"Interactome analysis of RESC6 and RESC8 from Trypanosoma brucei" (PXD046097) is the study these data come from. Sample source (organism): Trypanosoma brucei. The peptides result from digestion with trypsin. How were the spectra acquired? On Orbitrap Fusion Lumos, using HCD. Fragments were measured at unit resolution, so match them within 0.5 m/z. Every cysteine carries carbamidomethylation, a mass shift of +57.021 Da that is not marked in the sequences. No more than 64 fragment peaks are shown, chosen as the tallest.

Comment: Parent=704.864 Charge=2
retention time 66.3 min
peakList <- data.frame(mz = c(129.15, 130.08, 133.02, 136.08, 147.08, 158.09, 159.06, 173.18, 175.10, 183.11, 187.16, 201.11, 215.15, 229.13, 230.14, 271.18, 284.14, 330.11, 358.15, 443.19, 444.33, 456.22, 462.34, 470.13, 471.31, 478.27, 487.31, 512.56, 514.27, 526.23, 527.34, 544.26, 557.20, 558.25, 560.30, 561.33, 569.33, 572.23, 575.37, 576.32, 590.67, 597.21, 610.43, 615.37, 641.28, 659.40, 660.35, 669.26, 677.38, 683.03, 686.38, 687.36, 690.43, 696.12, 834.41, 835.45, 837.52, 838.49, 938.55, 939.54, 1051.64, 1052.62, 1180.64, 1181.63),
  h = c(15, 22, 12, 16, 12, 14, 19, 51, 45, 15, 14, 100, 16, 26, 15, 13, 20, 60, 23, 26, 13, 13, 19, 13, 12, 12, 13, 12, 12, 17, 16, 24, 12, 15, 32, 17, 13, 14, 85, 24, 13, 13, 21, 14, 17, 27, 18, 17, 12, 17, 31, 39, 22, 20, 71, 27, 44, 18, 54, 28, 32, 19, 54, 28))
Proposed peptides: unidentified